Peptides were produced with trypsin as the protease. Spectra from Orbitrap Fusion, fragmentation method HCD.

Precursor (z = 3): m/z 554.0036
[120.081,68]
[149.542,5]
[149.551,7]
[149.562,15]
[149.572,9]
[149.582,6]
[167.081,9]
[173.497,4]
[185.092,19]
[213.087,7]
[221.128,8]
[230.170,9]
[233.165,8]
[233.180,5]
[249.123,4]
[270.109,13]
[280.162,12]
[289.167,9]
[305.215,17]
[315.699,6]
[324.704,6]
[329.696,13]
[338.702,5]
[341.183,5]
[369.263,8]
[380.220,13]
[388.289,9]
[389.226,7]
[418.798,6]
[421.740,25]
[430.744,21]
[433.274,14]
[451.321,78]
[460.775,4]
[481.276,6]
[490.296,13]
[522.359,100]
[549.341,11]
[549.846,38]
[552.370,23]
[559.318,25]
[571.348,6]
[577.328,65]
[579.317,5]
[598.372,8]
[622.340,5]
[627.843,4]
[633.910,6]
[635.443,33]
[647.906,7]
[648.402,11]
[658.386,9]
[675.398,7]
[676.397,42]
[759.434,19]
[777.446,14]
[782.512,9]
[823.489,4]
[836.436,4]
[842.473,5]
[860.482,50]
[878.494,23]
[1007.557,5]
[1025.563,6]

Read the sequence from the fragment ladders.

With m/z 554.0036 and charge 3+, the precursor has a neutral mass of 1658.989 Da.

y series, C-terminal residue first, counted from water plus a proton (19.018):
y1 451.321: +432.303 = K(+304.21)
y2 522.359: +71.038 = A
y3 635.443: +113.084 = L/I
y4 782.512: +147.069 = F
The whole peptide (MH+) lies 877.48 above the last y ion, matching a gap, left open

For the b series, read from the N-terminus and start from a proton (1.007):
b1 433.274: +432.267 = Q with the terminal +304.21
b2 490.296: +57.022 = G
b3 577.328: +87.032 = S
b4 676.397: +99.069 = V
b5 777.446: +101.049 = T
b6 878.494: +101.048 = T
b7 1025.563: +147.069 = F
Step from the final b ion to the whole peptide (MH+ - H2O): 616.42 = a gap, left open

The peptide assignment is [TMTpro]-QGSVTTFLAK[TMTpro], for which the calculated mass is 1658.985 Da. The ladders do not distinguish L from I.

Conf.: very high, 99%
Identified fragments: 120.081 is imm F | 221.128 is int TF-CO | 249.123 is int TF | 305.215 is cleaved tag | 433.274 is b1 | 451.321 is y1 | 490.296 is b2 | 522.359 is y2 | 559.318 is b3-H2O | 577.328 is b3 | 635.443 is y3 | 648.402 is a4 | 658.386 is b4-H2O | 676.397 is b4 | 759.434 is b5-H2O | 777.446 is b5 | 782.512 is y4 | 860.482 is b6-H2O | 878.494 is b6 | 1007.557 is b7-H2O | 1025.563 is b7